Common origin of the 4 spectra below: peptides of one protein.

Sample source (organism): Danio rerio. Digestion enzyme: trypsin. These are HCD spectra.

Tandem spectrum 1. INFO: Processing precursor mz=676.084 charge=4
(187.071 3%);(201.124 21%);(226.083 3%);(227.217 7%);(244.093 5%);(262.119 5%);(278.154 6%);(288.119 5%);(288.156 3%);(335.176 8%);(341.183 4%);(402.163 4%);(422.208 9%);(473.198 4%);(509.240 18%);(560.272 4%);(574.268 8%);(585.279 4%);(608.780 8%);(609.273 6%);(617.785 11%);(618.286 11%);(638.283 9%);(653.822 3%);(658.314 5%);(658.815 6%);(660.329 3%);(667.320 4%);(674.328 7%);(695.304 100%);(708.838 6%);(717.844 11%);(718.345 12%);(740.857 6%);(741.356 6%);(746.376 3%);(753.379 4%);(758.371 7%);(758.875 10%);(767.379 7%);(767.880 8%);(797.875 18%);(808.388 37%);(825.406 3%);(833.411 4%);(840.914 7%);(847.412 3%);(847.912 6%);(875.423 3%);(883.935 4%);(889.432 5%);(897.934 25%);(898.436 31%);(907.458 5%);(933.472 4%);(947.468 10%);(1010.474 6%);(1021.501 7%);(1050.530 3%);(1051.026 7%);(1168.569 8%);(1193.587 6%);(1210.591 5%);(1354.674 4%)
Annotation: y2 +MK (278.154), y3 +G (335.176), y4 +S (422.208), y5 +S (509.240), y6 +E (638.283), y7 +G (695.304), y8 +I (808.388), y9 +V (907.458), y10 +N (1021.501), y11 +F (1168.569), y13 +SV (1354.674), y14^2 +H (746.376), y19^2 (1050.530), b2 +SI (201.124), b3 +S (288.156), b11 (1210.591), b12^2 +H (674.328), b13^2 +S (717.844), b14^2 +V (767.379), b15^2 +F (840.914), b16^2 +N (897.934), b17^2 +V (947.468), b4-H2O (341.183), b13-H2O^2 (708.838), b14-H2O^2 (758.371), internal GE (187.071), internal EN-H2O (226.083), internal EN (244.093), internal FN (262.119), internal SAE (288.119), internal SAEN (402.163), b13^2 13C (718.345), b14-H2O^2 13C (758.875), b14^2 13C (767.880), b16^2 13C (898.436), y19^2 13C (1051.026)
Best candidate: SISAENPFHNIHSVFNVIGESSGMK (confidence 99%)

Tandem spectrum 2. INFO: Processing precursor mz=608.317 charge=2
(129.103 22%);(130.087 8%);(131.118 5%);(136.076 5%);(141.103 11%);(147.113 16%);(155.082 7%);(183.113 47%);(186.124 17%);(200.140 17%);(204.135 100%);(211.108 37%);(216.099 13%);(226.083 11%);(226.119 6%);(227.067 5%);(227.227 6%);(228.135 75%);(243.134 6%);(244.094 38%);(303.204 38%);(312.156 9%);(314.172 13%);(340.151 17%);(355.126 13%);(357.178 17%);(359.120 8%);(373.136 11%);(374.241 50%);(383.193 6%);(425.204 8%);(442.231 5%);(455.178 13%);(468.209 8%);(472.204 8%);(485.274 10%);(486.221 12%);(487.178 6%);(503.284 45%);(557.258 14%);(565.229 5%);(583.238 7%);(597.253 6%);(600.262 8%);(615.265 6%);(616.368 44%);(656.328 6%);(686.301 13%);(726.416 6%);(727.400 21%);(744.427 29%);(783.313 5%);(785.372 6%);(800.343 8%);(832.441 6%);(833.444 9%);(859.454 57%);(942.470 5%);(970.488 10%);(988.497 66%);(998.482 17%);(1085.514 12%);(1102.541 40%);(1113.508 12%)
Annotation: y1 +K (147.113), y2 +G (204.135), y3 +V (303.204), y4 +A (374.241), y5 +E (503.284), y6 +L (616.368), y7 +Q (744.427), y8 +D (859.454), y9 +E (988.497), y10 +N (1102.541), b2 +LN (228.135), b3 +E (357.178), b4 +D (472.204), b5 +Q (600.262), y1-H2O (129.103), y1-NH3 (130.087), y2-H2O (186.124), y5-H2O (485.274), y7-H2O (726.416), y7-NH3 (727.400), y9-H2O (970.488), y10-NH3 (1085.514), b2-NH3 (211.108), b3-NH3 (340.151), b4-NH3 (455.178), b5-NH3 (583.238), a2 (200.140), internal NE-CO (216.099), internal NE-H2O (226.083), internal LE (243.134), internal NE (244.094), internal LEA (314.172), internal EDQ-H2O (355.126), internal NED (359.120), internal EDQ (373.136), internal QLEA (442.231), internal EDQL (486.221), internal NEDQ (487.178)
Best candidate: LNEDQLEAVGK (confidence 99%)

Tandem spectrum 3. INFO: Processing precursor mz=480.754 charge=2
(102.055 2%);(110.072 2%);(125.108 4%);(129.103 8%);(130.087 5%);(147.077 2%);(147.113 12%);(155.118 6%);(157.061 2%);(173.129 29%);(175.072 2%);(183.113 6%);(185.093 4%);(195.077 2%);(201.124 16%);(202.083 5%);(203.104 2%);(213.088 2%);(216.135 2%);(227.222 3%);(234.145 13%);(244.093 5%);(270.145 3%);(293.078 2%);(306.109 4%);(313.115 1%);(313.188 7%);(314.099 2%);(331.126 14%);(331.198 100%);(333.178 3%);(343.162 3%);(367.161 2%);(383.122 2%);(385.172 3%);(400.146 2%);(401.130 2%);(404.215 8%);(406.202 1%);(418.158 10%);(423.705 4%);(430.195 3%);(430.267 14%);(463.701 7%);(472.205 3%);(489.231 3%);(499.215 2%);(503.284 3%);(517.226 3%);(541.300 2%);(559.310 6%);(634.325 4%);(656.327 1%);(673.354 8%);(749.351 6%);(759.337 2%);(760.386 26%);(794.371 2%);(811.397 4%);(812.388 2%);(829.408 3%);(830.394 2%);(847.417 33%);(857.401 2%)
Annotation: y1 +K (147.113), y2 +S (234.145), y3 +P (331.198), y4 +V (430.267), y5 +E (559.310), y6 +N (673.354), y7 +S (760.386), y8 +S (847.417), b2 +LS (201.124), y1-H2O (129.103), y1-NH3 (130.087), y2-H2O (216.135), y3-H2O (313.188), y5-H2O (541.300), y6-NH3 (656.327), y8-H2O (829.408), y8-NH3 (830.394), b2-H2O (183.113), b3-H2O (270.145), b4-NH3 (385.172), a2 (173.129), internal SS-CO (147.077), internal SS-H2O (157.061), internal SS (175.072), internal PS (185.093), internal SN (202.083), internal NE (244.093), internal SNE-H2O (313.115), internal SNE (331.126), internal NEV (343.162), internal SSNE (418.158), internal SNEV (430.195), imm(E) (102.055)
Best candidate: LSSNEVPSK (confidence 99%)
Looks chimeric with: NPDMVAGEK, 2+, precursor 480.73. Ions: y3 (333.178), y4 (404.215), y5 (503.284), y6 (634.325), y7 (749.351)

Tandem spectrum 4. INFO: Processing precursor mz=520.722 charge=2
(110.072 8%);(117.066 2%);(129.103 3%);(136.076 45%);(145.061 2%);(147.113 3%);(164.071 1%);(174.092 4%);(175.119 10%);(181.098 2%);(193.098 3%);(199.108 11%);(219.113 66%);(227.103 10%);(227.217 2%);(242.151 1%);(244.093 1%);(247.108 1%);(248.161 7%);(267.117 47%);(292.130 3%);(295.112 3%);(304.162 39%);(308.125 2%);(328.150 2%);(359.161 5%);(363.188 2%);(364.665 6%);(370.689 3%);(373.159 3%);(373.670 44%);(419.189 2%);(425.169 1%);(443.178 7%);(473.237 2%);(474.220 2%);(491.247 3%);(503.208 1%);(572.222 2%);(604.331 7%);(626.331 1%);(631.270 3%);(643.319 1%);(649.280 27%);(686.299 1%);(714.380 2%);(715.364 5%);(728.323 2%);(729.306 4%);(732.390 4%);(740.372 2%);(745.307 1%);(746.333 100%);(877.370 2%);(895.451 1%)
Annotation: y1 +R (175.119), y2 +E (304.162), y3 +D (419.189), y5 +ET (649.280), y6 +P (746.333), y6^2 (373.670), y7 +M (877.370), b2 +YM (295.112), y4-NH3 (503.208), y5-H2O (631.270), y6-H2O (728.323), y6-NH3 (729.306), y6-H2O^2 (364.665), a2 (267.117), internal PE-CO (199.108), internal PE (227.103), internal PET (328.150), internal PETD (443.178), internal PETDE (572.222), imm(Y) (136.076)
Best candidate: YMPETDER (confidence 99%)
Looks chimeric with: SGYQLQDTK, 2+, precursor 520.26. Ions: b2 (145.061), y1 (147.113), y2 (248.161), b3 (308.125), y3 (363.188), y4 (491.247), y5 (604.331), y6 (732.390), y7 (895.451)

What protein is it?
Caprin-2 (caprin2, Q5RJ80).

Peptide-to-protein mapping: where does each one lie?
LNEDQLEAVGK (97-107), LSSNEVPSK (289-297), YMPETDER (304-311), SISAENPFHNIHSVFNVIGESSGMK (573-597).

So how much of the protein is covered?
53 out of 914 residues (6%).